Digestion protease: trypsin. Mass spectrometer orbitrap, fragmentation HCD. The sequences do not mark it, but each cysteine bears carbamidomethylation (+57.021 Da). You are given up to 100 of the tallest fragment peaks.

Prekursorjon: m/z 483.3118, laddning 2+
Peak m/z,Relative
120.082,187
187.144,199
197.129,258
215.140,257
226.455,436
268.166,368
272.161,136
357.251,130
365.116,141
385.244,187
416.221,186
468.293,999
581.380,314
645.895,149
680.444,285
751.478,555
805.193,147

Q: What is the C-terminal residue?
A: That is arginine (R).

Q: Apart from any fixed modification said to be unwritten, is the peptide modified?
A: No, none to report.

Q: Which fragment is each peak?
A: 468.293 y4 | 581.380 y5 | 680.444 y6 | 751.478 y7 | 215.140 b2 | 385.244 b4 | 197.129 b2-H2O | 268.166 b3-H2O | 187.144 a2 | 357.251 a4 | 272.161 internal-TAV

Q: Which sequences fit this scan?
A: LTAVLPPVR, secure, 99%

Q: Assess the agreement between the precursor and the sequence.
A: Calc. m/z 483.3108, error +2.2 ppm.

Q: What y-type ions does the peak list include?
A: y4, y5, y6 and y7.

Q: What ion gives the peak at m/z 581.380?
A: Ion: y5. m/z: 581.380. Corresponds to the last 5 residues (LPPVR), charge 1+.